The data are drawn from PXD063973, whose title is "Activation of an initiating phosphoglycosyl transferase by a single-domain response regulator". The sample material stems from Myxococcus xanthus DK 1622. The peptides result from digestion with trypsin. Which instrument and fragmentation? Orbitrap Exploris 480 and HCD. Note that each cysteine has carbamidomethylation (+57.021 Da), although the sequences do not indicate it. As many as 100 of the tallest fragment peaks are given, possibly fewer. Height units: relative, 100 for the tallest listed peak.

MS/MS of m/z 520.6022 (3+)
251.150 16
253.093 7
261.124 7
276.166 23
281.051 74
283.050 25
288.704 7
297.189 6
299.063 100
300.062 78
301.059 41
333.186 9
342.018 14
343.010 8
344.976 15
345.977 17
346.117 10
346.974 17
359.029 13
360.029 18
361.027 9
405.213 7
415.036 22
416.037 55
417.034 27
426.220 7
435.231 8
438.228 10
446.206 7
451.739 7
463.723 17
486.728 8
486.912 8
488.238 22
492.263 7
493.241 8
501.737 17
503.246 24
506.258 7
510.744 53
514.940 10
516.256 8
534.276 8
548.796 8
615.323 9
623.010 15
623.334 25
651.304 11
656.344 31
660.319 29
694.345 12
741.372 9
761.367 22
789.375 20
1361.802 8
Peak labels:
- y3, 333.186
- y8-H2O++, 426.220
- y8++, 435.231
- b4-H2O, 446.206
- y9++, 492.263
- y10++, 548.796
- y12++, 656.344
- y7, 741.372
Candidates, best first:
* TFSQINKGDHVTGR	high, 90%
Mods: none | Molecular formula: C66H106N22O22 | Residues the ladder does not order: T1-F2, S3-Q4, G8-V11, T12-R14